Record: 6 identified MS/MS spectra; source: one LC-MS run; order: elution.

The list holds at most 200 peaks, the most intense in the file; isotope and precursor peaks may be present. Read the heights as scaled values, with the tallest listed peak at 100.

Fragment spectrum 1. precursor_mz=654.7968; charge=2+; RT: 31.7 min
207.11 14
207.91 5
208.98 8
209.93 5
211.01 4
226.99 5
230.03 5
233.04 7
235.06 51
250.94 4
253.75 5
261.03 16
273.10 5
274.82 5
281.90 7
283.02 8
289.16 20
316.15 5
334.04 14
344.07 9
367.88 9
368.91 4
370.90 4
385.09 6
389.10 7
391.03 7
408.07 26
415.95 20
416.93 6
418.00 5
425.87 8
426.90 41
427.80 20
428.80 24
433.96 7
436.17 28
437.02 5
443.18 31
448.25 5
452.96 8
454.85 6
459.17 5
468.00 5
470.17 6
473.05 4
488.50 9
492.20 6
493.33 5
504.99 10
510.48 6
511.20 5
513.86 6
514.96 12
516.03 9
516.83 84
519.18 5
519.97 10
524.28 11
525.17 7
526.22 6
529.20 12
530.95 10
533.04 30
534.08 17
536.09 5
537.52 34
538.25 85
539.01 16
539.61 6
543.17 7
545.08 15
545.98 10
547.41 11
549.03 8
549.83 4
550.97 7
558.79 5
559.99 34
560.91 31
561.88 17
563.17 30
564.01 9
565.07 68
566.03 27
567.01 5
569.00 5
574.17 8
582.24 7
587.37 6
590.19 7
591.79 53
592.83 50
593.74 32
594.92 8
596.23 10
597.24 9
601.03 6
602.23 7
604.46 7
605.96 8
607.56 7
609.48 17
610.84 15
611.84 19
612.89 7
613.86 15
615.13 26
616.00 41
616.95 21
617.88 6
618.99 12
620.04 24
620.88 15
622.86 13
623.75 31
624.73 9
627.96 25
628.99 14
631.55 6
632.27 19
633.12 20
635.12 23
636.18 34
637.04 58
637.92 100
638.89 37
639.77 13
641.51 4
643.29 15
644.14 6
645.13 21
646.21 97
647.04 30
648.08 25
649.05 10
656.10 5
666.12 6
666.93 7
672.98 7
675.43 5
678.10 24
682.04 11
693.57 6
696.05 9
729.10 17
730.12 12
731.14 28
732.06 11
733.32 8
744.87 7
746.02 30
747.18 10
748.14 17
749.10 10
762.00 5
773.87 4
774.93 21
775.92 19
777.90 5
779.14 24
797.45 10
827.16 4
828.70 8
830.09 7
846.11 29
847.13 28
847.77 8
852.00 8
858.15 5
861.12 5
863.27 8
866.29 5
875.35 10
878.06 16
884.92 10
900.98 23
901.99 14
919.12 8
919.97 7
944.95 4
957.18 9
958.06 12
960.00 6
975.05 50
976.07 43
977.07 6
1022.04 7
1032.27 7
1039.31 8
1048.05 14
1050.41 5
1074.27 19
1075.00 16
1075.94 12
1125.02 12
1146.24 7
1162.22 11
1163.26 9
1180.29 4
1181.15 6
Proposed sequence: SFVEDDAHFNK (99%)
Marked peaks:
  261.03 y2
  408.07 y3
  545.08 y4
  616.00 y5
  731.14 y6
  846.11 y7
  975.05 y8
  1074.27 y9
  537.52 y9^2
  235.06 b2
  334.04 b3
  1048.05 b9
  1162.22 b10
  559.99 b5-H2O
  746.02 b7-H2O
  616.95 y5 13C
  732.06 y6 13C
  747.18 b7-H2O 13C
  1163.26 b10 13C

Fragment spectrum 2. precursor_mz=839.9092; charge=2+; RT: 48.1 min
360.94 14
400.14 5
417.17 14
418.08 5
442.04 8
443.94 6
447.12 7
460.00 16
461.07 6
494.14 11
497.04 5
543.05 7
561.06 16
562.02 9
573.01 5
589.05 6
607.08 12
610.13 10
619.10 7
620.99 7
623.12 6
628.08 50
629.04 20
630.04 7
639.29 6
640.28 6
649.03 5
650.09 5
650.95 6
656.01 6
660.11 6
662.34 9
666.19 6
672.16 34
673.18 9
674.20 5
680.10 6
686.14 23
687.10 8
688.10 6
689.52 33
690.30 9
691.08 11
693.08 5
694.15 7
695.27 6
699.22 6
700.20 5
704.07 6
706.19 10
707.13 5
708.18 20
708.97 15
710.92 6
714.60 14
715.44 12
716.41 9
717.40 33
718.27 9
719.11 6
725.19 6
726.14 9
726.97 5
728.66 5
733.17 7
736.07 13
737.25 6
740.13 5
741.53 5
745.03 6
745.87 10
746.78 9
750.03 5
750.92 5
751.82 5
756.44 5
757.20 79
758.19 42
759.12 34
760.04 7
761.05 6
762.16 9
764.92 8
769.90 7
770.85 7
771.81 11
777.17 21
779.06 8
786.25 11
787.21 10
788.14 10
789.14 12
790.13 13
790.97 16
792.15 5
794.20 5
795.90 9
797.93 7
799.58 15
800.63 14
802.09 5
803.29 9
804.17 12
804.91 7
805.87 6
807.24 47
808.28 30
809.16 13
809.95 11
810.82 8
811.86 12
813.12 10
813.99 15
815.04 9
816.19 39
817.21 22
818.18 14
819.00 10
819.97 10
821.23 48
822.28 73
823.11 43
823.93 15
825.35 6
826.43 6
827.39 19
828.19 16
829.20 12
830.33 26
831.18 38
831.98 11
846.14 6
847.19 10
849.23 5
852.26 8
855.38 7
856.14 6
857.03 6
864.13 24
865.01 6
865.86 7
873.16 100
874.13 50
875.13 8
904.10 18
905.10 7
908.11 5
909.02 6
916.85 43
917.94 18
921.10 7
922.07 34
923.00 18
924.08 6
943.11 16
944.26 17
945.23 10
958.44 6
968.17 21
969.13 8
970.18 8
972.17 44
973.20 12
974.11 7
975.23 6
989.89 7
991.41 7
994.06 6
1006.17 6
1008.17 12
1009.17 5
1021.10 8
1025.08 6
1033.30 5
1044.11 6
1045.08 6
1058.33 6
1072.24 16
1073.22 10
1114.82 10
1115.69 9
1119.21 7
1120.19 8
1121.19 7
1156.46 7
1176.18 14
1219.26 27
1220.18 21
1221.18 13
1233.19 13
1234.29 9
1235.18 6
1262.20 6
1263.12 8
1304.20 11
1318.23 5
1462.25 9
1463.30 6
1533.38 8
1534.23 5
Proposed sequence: SC[Carbamidomethyl]LVFEDAPSGVQAAK (99%)
Marked peaks:
  417.17 y4
  573.01 y6
  660.11 y7
  757.20 y8
  943.11 y10
  1072.24 y11
  1219.26 y12
  610.13 y12^2
  360.94 b3
  460.00 b4
  607.08 b5
  736.07 b6
  922.07 b8
  1262.20 b12
  442.04 b4-H2O
  589.05 b5-H2O
  904.10 b8-H2O
  708.18 a6
  418.08 y4 13C
  461.07 b4 13C
  737.25 b6 13C
  758.19 y8 13C
  905.10 b8-H2O 13C
  923.00 b8 13C
  1073.22 y11 13C
  1220.18 y12 13C

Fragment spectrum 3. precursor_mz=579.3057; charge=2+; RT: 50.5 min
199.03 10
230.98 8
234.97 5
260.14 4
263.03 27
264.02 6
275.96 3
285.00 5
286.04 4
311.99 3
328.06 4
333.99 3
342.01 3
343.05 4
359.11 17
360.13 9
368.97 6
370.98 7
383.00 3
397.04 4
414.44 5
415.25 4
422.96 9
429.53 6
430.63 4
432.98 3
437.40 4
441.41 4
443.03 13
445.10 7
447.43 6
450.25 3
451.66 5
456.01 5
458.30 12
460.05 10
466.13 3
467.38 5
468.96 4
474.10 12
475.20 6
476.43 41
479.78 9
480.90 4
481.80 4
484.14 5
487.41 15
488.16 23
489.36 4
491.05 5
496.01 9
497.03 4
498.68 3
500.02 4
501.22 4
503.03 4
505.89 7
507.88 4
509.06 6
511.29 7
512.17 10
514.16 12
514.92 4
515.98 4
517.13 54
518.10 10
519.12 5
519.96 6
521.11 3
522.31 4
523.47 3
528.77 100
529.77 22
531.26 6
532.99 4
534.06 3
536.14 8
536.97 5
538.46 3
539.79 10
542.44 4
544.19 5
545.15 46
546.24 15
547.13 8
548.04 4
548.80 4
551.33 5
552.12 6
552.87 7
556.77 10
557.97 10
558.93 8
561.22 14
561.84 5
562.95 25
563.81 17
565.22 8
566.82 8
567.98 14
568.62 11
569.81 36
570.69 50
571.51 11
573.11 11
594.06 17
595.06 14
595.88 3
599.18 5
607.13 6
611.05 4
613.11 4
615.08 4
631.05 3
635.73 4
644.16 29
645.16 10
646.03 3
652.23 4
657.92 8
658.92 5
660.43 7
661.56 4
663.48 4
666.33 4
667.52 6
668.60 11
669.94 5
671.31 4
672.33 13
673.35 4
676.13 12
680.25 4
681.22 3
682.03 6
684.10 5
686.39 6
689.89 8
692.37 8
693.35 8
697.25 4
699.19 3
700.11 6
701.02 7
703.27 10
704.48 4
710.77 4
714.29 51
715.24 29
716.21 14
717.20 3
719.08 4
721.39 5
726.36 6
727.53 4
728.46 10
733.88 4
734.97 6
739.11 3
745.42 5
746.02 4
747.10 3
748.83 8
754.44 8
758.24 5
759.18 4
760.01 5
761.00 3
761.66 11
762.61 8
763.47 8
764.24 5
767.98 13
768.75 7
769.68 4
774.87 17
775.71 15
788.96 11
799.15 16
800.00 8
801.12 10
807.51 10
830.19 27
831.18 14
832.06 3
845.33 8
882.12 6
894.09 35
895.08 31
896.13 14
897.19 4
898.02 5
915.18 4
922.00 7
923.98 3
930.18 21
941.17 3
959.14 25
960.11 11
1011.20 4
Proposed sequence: TPEDAVADVLK (99%)
Marked peaks:
  359.11 y3
  474.10 y4
  545.15 y5
  644.16 y6
  715.24 y7
  830.19 y8
  528.77 y10^2
  199.03 b2
  328.06 b3
  443.03 b4
  613.11 b6
  684.10 b7
  799.15 b8
  697.25 y7-H2O
  496.01 b5-H2O
  569.81 prec-H2O^2
  497.03 b5-H2O 13C
  546.24 y5 13C
  645.16 y6 13C
  716.21 y7 13C
  800.00 b8 13C
  831.18 y8 13C

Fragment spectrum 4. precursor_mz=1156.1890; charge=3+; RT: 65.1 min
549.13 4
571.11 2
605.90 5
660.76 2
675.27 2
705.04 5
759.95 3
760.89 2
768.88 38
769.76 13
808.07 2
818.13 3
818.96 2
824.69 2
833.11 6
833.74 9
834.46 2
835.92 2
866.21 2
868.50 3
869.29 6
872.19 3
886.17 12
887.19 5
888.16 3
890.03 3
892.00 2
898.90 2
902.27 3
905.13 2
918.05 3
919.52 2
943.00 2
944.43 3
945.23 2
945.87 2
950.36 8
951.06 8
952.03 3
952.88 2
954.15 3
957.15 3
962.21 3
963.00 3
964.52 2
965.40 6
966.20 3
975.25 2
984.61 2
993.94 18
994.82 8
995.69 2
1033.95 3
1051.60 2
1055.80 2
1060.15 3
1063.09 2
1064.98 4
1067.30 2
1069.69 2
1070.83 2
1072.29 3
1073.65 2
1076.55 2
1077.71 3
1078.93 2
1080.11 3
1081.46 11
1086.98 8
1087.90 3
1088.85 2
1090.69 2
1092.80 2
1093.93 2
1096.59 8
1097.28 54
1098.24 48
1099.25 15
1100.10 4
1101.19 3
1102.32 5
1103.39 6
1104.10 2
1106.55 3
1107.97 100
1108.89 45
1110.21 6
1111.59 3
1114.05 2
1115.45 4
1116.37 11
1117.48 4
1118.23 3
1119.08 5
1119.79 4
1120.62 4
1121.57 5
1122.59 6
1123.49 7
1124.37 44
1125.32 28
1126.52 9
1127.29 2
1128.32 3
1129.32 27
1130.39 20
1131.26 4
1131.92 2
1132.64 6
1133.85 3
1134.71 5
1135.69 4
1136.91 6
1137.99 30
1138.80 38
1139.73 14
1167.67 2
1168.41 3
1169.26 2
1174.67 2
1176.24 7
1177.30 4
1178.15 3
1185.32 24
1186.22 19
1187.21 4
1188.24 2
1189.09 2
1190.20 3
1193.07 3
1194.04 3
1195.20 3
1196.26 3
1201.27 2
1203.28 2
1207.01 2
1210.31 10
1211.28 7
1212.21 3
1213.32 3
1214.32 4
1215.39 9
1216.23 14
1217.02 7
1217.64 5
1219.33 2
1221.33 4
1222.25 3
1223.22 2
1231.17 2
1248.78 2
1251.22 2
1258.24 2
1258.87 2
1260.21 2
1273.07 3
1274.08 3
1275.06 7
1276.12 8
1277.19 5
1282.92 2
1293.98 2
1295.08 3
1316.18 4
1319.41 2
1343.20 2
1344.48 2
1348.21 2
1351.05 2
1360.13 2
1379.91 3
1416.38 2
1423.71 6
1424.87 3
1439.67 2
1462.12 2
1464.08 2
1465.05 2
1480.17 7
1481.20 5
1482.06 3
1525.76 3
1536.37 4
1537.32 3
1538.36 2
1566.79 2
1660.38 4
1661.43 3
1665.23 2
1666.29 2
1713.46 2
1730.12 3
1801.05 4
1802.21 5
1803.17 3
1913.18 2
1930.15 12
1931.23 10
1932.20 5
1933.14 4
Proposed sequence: IC[Carbamidomethyl]MSESQDGGQTWSYAEPTQLPNPNSGIDGVK (85%)
Marked peaks:
  675.27 y7
  886.17 y9
  1097.28 y11
  1210.31 y12
  768.88 y15^2
  833.74 y16^2
  993.94 y19^2
  1137.99 y21^2
  951.06 b8
  1185.32 b21^2
  1129.32 b20^2 or y21-NH3^2
  887.19 y9 13C
  952.03 b8 13C
  1211.28 y12 13C

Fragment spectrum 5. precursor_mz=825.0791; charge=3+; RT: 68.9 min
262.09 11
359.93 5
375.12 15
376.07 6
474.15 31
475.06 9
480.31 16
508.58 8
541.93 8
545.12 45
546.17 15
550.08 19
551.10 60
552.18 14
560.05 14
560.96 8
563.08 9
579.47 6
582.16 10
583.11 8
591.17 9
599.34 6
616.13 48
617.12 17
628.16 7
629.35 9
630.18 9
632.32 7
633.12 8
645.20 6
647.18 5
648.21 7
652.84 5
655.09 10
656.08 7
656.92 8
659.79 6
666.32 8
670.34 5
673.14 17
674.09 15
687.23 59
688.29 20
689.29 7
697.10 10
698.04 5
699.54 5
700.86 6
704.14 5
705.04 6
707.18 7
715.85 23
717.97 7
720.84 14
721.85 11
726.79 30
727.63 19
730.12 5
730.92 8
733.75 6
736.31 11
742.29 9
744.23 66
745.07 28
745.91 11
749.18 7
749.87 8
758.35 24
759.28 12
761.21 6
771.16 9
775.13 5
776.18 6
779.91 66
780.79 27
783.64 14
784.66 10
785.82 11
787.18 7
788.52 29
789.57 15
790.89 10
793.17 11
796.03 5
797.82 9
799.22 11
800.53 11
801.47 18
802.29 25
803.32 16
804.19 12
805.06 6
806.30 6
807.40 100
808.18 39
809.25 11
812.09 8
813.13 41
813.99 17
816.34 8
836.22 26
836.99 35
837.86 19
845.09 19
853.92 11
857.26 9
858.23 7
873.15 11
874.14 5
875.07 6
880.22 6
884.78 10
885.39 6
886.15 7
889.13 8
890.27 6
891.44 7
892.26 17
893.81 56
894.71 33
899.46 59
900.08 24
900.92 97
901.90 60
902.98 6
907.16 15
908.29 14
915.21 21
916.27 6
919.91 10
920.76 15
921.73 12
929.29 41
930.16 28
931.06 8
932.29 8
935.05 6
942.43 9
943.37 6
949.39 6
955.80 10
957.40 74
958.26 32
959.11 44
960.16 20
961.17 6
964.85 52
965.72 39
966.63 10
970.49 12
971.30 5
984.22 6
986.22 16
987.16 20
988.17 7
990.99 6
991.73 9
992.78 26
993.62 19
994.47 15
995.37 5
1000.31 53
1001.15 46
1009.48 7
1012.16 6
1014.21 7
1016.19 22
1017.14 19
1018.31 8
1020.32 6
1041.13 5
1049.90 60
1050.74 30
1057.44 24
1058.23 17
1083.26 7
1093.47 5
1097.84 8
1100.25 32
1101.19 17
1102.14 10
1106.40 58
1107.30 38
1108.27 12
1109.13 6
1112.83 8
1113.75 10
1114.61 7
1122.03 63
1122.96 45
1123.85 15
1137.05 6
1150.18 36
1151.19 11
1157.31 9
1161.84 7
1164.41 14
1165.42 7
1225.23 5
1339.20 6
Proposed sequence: TEEEAIELANDTHYGLAAAVLSR (99%)
Marked peaks:
  262.09 y2
  375.12 y3
  474.15 y4
  545.12 y5
  616.13 y6
  687.23 y7
  857.26 y9
  1020.32 y10
  744.23 y14^2
  779.91 y15^2
  836.22 y16^2
  900.92 y17^2
  957.40 y18^2
  992.78 y19^2
  1057.44 y20^2
  1122.03 y21^2
  359.93 b3
  560.05 b5
  673.14 b6
  802.29 b7
  915.21 b8
  986.22 b9
  1100.25 b10
  893.81 b16^2
  929.29 b17^2
  964.85 b18^2
  1000.31 b19^2
  1049.90 b20^2
  1106.40 b21^2
  1150.18 b22^2
  655.09 b6-H2O
  475.06 y4 13C
  546.17 y5 13C
  617.12 y6 13C
  688.29 y7 13C
  803.32 b7 13C
  916.27 b8 13C
  1101.19 b10 13C

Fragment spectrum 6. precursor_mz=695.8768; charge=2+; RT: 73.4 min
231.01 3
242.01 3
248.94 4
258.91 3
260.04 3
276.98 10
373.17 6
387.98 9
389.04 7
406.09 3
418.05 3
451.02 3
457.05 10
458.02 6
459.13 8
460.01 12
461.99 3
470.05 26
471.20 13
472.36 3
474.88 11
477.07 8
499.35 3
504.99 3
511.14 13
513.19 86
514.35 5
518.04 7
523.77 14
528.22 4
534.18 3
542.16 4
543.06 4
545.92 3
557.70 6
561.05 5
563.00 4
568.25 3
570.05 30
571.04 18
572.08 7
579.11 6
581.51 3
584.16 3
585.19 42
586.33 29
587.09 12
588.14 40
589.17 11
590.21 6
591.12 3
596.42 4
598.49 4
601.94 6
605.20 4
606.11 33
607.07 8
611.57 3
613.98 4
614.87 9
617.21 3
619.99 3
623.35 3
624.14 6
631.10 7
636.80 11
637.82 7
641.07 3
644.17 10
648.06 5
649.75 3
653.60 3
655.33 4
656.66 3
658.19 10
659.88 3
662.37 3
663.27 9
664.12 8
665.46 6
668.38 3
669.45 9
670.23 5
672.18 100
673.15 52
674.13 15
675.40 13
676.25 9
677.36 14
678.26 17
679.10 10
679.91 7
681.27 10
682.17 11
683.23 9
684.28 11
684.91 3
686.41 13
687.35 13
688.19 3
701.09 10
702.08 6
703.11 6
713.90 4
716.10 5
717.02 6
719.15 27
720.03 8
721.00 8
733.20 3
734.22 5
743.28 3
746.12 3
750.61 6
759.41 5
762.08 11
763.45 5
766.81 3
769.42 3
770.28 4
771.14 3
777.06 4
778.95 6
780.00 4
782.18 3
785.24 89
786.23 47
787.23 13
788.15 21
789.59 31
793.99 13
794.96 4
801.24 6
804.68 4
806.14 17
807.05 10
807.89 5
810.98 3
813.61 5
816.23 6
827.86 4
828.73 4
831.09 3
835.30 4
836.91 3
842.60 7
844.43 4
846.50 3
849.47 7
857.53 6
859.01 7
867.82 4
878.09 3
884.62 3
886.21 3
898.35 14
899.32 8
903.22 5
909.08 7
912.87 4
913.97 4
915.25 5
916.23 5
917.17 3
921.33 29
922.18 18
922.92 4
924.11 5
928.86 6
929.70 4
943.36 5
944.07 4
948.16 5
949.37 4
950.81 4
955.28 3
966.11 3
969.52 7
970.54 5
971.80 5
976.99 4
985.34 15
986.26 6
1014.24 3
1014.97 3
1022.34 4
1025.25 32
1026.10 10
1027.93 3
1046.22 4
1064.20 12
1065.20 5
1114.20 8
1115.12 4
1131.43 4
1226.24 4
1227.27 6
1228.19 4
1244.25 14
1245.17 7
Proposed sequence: EFESLLSDPLLK (99%)
Marked peaks:
  260.04 y2
  373.17 y3
  470.05 y4
  585.19 y5
  672.18 y6
  785.24 y7
  898.35 y8
  985.34 y9
  276.98 b2
  606.11 b5
  719.15 b6
  806.14 b7
  921.33 b8
  1131.43 b10
  258.91 b2-H2O
  387.98 b3-H2O
  588.14 b5-H2O
  701.09 b6-H2O
  788.15 b7-H2O
  903.22 b8-H2O
  248.94 a2
  589.17 b5-H2O 13C
  607.07 b5 13C
  673.15 y6 13C
  702.08 b6-H2O 13C
  720.03 b6 13C
  786.23 y7 13C
  807.05 b7 13C
  899.32 y8 13C
  922.18 b8 13C
  986.26 y9 13C

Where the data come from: Digest: trypsin. The technique used to fragment the peptides was CID. Fragment tolerance: 0.5 m/z.